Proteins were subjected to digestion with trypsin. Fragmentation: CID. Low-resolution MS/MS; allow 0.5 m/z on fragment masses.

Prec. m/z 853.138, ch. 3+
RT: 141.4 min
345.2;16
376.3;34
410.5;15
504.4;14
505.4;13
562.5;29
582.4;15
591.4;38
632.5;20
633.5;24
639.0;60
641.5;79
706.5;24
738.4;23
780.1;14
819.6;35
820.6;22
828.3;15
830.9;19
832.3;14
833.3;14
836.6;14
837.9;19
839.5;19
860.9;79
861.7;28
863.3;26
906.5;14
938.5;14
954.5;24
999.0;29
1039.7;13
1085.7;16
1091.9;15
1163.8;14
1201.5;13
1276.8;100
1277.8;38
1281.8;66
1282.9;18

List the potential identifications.
[TMT6plex]-DVYVITDQIPVFVTM[Oxidation]SQK[TMT6plex]
P(correct): 99%

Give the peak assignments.
345.2 b1 | 376.3 y1 | 410.5 b5^2 | 504.4 y2 | 582.4 b8^2 | 591.4 y3 | 632.5 y9-H2O^2 | 639.0 b9^2 | 641.5 y9^2 | 706.5 b4 | 738.4 y4 | 819.6 b5 or y12^2 | 839.5 y5 | 938.5 y6 | 1085.7 y7 | 1091.9 b17^2 | 1163.8 b8 | 1276.8 b9 | 1277.8 b9 13C | 1281.8 y9 | 1282.9 y9 13C